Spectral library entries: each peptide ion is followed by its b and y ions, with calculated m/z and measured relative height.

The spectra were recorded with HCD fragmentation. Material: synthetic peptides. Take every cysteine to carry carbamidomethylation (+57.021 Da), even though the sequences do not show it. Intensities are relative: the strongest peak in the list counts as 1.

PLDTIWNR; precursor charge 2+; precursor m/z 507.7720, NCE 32
175.12;0.040 <y1>
211.14;0.190 <b2>
289.16;0.030 <y2>
326.17;0.150 <b3>
427.22;0.060 <b4>
475.24;0.200 <y3>
540.30;0.020 <b5>
588.33;0.130 <y4>
689.37;0.340 <y5>
804.40;1.000 <y6>
917.48;0.450 <y7>

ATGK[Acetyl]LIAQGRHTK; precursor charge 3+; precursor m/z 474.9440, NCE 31
147.11;0.050 <y1>
173.09;0.200 <b2>
248.16;0.070 <y2>
363.70;0.020 <y6(2+)>
385.22;0.030 <y3>
399.22;0.160 <y7(2+)>
400.22;0.030 <b4>
455.76;0.320 <y8(2+)>
512.31;0.640 <y9(2+)>
513.30;0.050 <b5>
541.32;0.010 <y4>
597.36;0.210 <y10(2+)>
598.34;0.130 <y5>
625.87;1.000 <y11(2+)>
638.86;0.020 <b12(2+)>
676.39;0.200 <y12(2+)>
726.40;0.110 <y6>
797.44;0.300 <y7>
910.52;0.140 <y8>
1023.61;0.090 <y9>

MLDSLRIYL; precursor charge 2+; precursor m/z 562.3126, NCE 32
132.10;0.040 <y1>
245.13;0.110 <b2>
295.17;0.050 <y2>
358.69;0.020 <b6(2+)>
360.16;0.030 <b3>
564.35;0.050 <y4>
677.43;0.060 <y5>
716.38;0.070 <b6>
764.47;0.270 <y6>
829.46;0.070 <b7>
879.49;1.000 <y7>
992.58;0.280 <y8>

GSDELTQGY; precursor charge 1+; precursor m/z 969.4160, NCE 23
182.08;0.030 <y1>
367.16;0.400 <y3>
389.13;0.160 <b4>
468.21;0.740 <y4>
502.21;0.390 <b5>
581.29;0.180 <y5>
603.26;0.730 <b6>
710.34;0.040 <y6>
731.32;1.000 <b7>
788.34;0.670 <b8>
825.36;0.030 <y7>

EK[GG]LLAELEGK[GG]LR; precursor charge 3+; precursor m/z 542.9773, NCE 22
175.12;0.070 <y1>
265.67;0.030 <y3(2+)>
288.20;0.110 <y2>
294.18;0.090 <y4(2+)>
358.71;0.130 <y5(2+)>
372.19;0.050 <b2>
399.72;0.090 <b6(2+)>
415.25;0.320 <y6(2+)>
456.26;0.190 <b7(2+)>
479.77;0.090 <y7(2+)>
485.27;0.020 <b3>
515.29;0.080 <y8(2+)>
520.78;0.130 <b8(2+)>
530.34;0.100 <y3>
571.83;0.040 <y9(2+)>
587.36;1.000 <y4>
598.36;0.030 <b4>
628.37;0.070 <y10(2+)>
669.39;0.120 <b5>
670.36;0.080 <b10(2+)>
716.40;0.740 <y5>
726.91;0.030 <b11(2+)>
749.44;0.050 <y11(2+)>
798.44;0.590 <b6>
829.49;0.160 <y6>
911.52;0.220 <b7>
958.53;0.020 <y7>
1029.57;0.020 <y8>
1040.56;0.030 <b8>

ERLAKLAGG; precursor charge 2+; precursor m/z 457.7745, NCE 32
133.06;0.350 <y2>
204.10;0.360 <y3>
286.15;0.110 <b2>
317.18;0.050 <y4>
356.23;0.250 <b6(2+)>
391.75;0.600 <b7(2+)>
393.25;0.220 <y8(2+)>
399.24;0.030 <b3>
420.26;0.050 <b8(2+)>
445.28;0.040 <y5>
470.27;0.280 <b4>
516.31;0.070 <y6>
598.37;1.000 <b5>
629.40;0.050 <y7>
711.45;0.360 <b6>
782.49;0.090 <b7>

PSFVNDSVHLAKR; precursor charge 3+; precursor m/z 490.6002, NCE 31
175.12;0.310 <y1>
185.09;0.360 <b2>
244.17;0.020 <y4(2+)>
303.21;0.070 <y2>
312.70;0.340 <y5(2+)>
332.16;0.120 <b3>
362.23;0.020 <y6(2+)>
374.25;0.310 <y3>
405.75;0.200 <y7(2+)>
431.23;0.060 <b4>
463.26;0.120 <y8(2+)>
487.34;0.440 <y4>
492.23;0.100 <b9(2+)>
520.29;0.570 <y9(2+)>
545.27;0.030 <b5>
548.77;0.020 <b10(2+)>
569.82;0.670 <y10(2+)>
624.39;0.510 <y5>
643.35;0.720 <y11(2+)>
648.34;0.020 <b12(2+)>
660.30;0.080 <b6>
686.87;1.000 <y12(2+)>
723.46;0.110 <y6>
747.33;0.030 <b7>
810.49;0.170 <y7>
846.40;0.020 <b8>
925.52;0.130 <y8>
983.46;0.020 <b9>
1039.56;0.310 <y9>
1138.63;0.070 <y10>